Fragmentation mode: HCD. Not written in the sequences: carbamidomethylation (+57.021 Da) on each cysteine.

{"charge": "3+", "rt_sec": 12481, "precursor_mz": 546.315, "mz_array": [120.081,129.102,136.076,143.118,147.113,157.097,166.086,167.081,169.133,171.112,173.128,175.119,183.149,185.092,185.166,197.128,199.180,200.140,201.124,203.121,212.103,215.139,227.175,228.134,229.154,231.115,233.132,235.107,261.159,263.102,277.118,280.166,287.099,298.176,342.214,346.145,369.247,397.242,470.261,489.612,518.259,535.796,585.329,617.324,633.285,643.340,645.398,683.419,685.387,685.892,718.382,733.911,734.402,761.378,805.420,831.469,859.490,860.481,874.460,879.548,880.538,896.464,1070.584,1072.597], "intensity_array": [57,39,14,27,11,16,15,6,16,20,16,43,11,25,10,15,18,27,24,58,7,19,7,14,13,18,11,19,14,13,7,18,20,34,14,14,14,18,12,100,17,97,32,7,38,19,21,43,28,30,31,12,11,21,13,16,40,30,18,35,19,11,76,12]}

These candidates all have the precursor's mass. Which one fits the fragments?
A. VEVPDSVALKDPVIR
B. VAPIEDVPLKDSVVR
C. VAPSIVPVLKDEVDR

The answer is C, VAPSIVPVLKDEVDR.

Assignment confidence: 99%
Peak assignments:
m/z 175.12: y1
m/z 518.26: y4
m/z 633.29: y5
m/z 761.38: y6
m/z 874.46: y7
m/z 1070.58: y9
m/z 535.80: y9^2+
m/z 585.33: y10^2+
m/z 685.39: y12^2+
m/z 733.91: y13^2+
m/z 489.61: y13^3+
m/z 171.11: b2
m/z 143.12: a2
m/z 280.17: int(PSI-H2O)
m/z 298.18: int(PSI)
m/z 397.24: int(PSIV)
m/z 685.89: y12^2+ 13C